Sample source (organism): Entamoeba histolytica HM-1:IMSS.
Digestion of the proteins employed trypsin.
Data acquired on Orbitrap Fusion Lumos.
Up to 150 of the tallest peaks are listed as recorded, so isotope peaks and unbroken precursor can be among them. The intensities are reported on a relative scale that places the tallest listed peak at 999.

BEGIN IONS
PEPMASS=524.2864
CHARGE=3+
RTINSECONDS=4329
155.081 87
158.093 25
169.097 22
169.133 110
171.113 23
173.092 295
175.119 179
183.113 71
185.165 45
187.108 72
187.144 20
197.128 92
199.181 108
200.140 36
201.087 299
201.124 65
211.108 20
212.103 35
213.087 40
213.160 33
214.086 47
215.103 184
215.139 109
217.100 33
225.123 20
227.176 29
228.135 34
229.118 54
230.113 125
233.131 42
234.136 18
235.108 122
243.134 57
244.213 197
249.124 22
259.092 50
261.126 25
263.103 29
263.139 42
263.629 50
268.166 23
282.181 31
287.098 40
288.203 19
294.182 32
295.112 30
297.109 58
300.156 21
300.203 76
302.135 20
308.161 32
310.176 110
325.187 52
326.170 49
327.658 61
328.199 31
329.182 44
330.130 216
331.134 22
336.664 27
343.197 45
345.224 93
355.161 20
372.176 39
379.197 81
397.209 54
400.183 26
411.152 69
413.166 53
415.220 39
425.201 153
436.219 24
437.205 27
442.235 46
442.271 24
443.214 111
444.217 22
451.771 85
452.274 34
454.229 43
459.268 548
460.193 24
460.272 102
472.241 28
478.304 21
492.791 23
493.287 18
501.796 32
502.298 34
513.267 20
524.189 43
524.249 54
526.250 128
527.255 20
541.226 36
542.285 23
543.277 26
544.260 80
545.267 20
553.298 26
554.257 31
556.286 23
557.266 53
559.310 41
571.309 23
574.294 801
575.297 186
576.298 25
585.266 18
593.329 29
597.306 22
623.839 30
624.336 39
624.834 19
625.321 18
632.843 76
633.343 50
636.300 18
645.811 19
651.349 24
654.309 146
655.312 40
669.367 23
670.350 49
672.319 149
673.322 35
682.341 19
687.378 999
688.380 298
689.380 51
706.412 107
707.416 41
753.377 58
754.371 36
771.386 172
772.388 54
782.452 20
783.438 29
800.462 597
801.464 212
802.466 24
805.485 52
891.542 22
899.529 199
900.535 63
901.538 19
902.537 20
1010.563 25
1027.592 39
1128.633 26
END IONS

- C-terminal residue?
  R (arginine).

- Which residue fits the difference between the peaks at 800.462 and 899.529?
  The gap equals 99.067 and corresponds to valine (V), which has a residue mass of 99.068.

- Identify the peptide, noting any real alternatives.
  AEELTQVLIDNGIR
ID confidence: confident, 99%

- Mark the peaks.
  158.09: y1-NH3+
171.11: int(GI)
173.09: a2+
175.12: y1+
185.17: int(VL-CO)
187.14: int(LT-CO)
197.13: int(LT-H2O)
199.18: int(LI-CO)
200.14: int(QV-CO)
201.09: b2+
201.12: int(ID-CO)
212.10: int(TQ-H2O)
213.16: int(VL)
215.14: int(LT)
225.12: int(EL-H2O)
227.18: int(LI)
228.14: int(QV)
229.12: int(ID)
230.11: int(TQ)
243.13: int(EL)
259.09: int(EE)
287.10: int(DNG)
288.20: y2+
302.14: a3+
325.19: int(LTQ-H2O)
328.20: y3-NH3+
329.18: int(TQV)
330.13: b3+
331.13: b3+ M+1
343.20: int(LTQ)
345.22: y3+
372.18: int(EEL)
400.18: int(IDNG)
415.22: a4+
425.20: b4-H2O+
443.21: b4+
444.22: b4+ M+1
459.27: y4+
460.27: y4+ M+1
472.24: int(ELTQ)
526.25: b5-H2O+
527.26: b5-H2O+ M+1
544.26: b5+
545.27: b5+ M+1
556.29: y5-H2O+
557.27: y5-NH3+
574.29: y5+
575.30: y5+ M+1
576.30: y5+ M+2
654.31: b6-H2O+
655.31: b6-H2O+ M+1
669.37: y6-H2O+
670.35: y6-NH3+
672.32: b6+
673.32: b6+ M+1
687.38: y6+
688.38: y6+ M+1
689.38: y6+ M+2
753.38: b7-H2O+
771.39: b7+
772.39: b7+ M+1
782.45: y7-H2O+
783.44: y7-NH3+
800.46: y7+
801.46: y7+ M+1
802.47: y7+ M+2
899.53: y8+
900.54: y8+ M+1
901.54: y8+ M+2
902.54: y8+ M+3
1010.56: y9-NH3+
1027.59: y9+
1128.63: y10+

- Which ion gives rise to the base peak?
  m/z 687.378, ion y6+, the last 6 residues (IDNGIR), charge 1+.

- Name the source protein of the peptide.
  Proline--tRNA ligase (EHI_040400, C4M2G9), residues 344 to 357.

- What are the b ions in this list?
  b2, b3, b4, b5, b6 and b7.

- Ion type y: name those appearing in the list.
  y1, y2, y3, y4, y5, y6, y7, y8, y9 and y10.